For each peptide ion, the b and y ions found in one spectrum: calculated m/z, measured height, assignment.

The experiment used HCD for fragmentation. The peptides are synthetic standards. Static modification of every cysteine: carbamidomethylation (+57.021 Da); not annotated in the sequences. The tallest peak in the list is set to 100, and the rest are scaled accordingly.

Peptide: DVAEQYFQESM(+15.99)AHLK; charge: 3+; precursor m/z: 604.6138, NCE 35
- m/z 147.113 intensiteit 35 <y(1)>
- m/z 215.103 intensiteit 100 <b(2)>
- m/z 260.197 intensiteit 25 <y(2)>
- m/z 286.140 intensiteit 20 <b(3)>
- m/z 397.256 intensiteit 25 <y(3)>
- m/z 415.182 intensiteit 5 <b(4)>
- m/z 468.293 intensiteit 20 <y(4)>
- m/z 553.769 intensiteit 10 <y(9)^2>
- m/z 615.328 intensiteit 10 <y(5)>
- m/z 635.300 intensiteit 10 <y(10)^2>
- m/z 699.330 intensiteit 5 <y(11)^2>
- m/z 702.360 intensiteit 40 <y(6)>
- m/z 799.369 intensiteit 5 <y(13)^2>
- m/z 831.403 intensiteit 35 <y(7)>
- m/z 959.461 intensiteit 30 <y(8)>
- m/z 1106.530 intensiteit 30 <y(9)>
- m/z 1269.593 intensiteit 10 <y(10)>

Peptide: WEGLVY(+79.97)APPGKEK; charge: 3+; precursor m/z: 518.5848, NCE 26
- m/z 147.113 intensiteit 9 <y(1)>
- m/z 276.155 intensiteit 5 <y(2)>
- m/z 279.666 intensiteit 2 <y(5)^2>
- m/z 316.129 intensiteit 29 <b(2)>
- m/z 328.192 intensiteit 70 <y(6)^2>
- m/z 363.711 intensiteit 5 <y(7)^2>
- m/z 373.151 intensiteit 5 <b(3)>
- m/z 404.250 intensiteit 1 <y(3)>
- m/z 461.272 intensiteit 7 <y(4)>
- m/z 485.226 intensiteit 18 <y(8)^2>
- m/z 486.235 intensiteit 6 <b(4)>
- m/z 534.760 intensiteit 46 <y(9)^2>
- m/z 558.325 intensiteit 67 <y(5)>
- m/z 585.303 intensiteit 10 <b(5)>
- m/z 591.302 intensiteit 15 <y(10)^2>
- m/z 619.813 intensiteit 100 <y(11)^2>
- m/z 655.377 intensiteit 93 <y(6)>
- m/z 684.334 intensiteit 26 <y(12)^2>
- m/z 704.321 intensiteit 4 <b(12)^2>
- m/z 726.414 intensiteit 22 <y(7)>
- m/z 828.333 intensiteit 15 <b(6)>
- m/z 899.370 intensiteit 16 <b(7)>
- m/z 969.444 intensiteit 26 <y(8)>
- m/z 1068.513 intensiteit 7 <y(9)>

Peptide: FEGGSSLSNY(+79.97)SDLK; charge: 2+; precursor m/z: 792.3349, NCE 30
- m/z 147.113 intensiteit 13 <y(1)>
- m/z 260.197 intensiteit 16 <y(2)>
- m/z 277.118 intensiteit 36 <b(2)>
- m/z 334.140 intensiteit 7 <b(3)>
- m/z 375.224 intensiteit 6 <y(3)>
- m/z 391.161 intensiteit 3 <b(4)>
- m/z 462.256 intensiteit 13 <y(4)>
- m/z 654.279 intensiteit 2 <y(12)^2>
- m/z 705.286 intensiteit 15 <y(5)>
- m/z 765.341 intensiteit 3 <b(8)>
- m/z 819.328 intensiteit 19 <y(6)>
- m/z 906.360 intensiteit 100 <y(7)>
- m/z 1019.445 intensiteit 23 <y(8)>
- m/z 1106.477 intensiteit 27 <y(9)>
- m/z 1193.509 intensiteit 15 <y(10)>
- m/z 1250.530 intensiteit 10 <y(11)>
- m/z 1307.552 intensiteit 54 <y(12)>

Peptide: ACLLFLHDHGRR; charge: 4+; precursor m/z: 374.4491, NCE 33
- m/z 130.085 intensiteit 12 <y(3)^3>
- m/z 175.119 intensiteit 80 <y(1)>
- m/z 232.075 intensiteit 22 <b(2)>
- m/z 259.800 intensiteit 7 <y(6)^3>
- m/z 263.154 intensiteit 65 <y(4)^2>
- m/z 297.495 intensiteit 5 <y(7)^3>
- m/z 320.667 intensiteit 10 <y(5)^2>
- m/z 331.220 intensiteit 2 <y(2)>
- m/z 345.159 intensiteit 8 <b(3)>
- m/z 346.518 intensiteit 5 <y(8)^3>
- m/z 384.212 intensiteit 2 <y(9)^3>
- m/z 388.242 intensiteit 7 <y(3)>
- m/z 389.197 intensiteit 55 <y(6)^2>
- m/z 445.739 intensiteit 54 <y(7)^2>
- m/z 458.243 intensiteit 2 <b(4)>
- m/z 519.273 intensiteit 100 <y(8)^2>
- m/z 525.300 intensiteit 59 <y(4)>
- m/z 575.815 intensiteit 61 <y(9)^2>
- m/z 632.357 intensiteit 8 <y(10)^2>
- m/z 640.327 intensiteit 7 <y(5)>
- m/z 777.386 intensiteit 5 <y(6)>
- m/z 890.470 intensiteit 1 <y(7)>

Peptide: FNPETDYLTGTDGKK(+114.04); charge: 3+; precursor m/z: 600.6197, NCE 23
- m/z 261.156 intensiteit 3 <y(1)>
- m/z 262.119 intensiteit 36 <b(2)>
- m/z 331.677 intensiteit 3 <y(5)^2>
- m/z 360.188 intensiteit 3 <y(6)^2>
- m/z 410.712 intensiteit 10 <y(7)^2>
- m/z 446.272 intensiteit 5 <y(3)>
- m/z 467.254 intensiteit 3 <y(8)^2>
- m/z 561.299 intensiteit 8 <y(4)>
- m/z 656.823 intensiteit 2 <y(11)^2>
- m/z 662.347 intensiteit 8 <y(5)>
- m/z 704.289 intensiteit 3 <b(6)>
- m/z 719.368 intensiteit 24 <y(6)>
- m/z 769.870 intensiteit 100 <y(13)^2>
- m/z 820.416 intensiteit 22 <y(7)>
- m/z 826.892 intensiteit 3 <y(14)^2>
- m/z 867.352 intensiteit 14 <b(7)>
- m/z 933.500 intensiteit 2 <y(8)>
- m/z 980.436 intensiteit 7 <b(8)>